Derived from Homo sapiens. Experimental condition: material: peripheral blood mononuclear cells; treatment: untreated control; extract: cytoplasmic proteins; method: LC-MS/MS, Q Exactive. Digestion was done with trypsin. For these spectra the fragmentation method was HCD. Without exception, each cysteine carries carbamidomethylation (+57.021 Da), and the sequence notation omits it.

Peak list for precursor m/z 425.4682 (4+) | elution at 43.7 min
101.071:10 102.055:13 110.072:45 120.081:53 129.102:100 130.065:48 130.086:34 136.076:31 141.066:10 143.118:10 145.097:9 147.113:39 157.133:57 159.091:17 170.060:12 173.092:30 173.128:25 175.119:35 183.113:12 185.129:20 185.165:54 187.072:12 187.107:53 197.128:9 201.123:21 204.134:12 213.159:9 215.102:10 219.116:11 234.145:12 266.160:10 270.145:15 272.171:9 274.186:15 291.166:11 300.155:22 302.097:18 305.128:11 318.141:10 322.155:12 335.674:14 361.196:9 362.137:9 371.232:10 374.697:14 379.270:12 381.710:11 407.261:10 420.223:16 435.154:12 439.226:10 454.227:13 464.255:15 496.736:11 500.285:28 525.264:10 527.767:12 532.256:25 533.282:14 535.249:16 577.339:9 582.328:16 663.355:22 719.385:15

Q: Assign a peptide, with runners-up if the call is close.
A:
1. ALDVM[+15.9949]VSTFHKYSGK (0.99)

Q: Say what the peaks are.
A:
* 129.10 = y1-H2O
* 157.13 = a2
* 120.08 = immonium F
* 187.11 = y2-NH3
* 110.07 = immonium H
* 147.11 = y1
* 130.09 = y1-NH3
* 136.08 = immonium Y
* 300.16 = b3
* 185.13 = b2
* 582.33 = y5
* 719.39 = y6
* 454.23 = y4
* 527.77 = y9++
* 204.13 = y2
* 291.17 = y3
* 362.14 = int(DVM[+15.9949])

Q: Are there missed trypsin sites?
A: No cut occurred after K11, so the count is 1.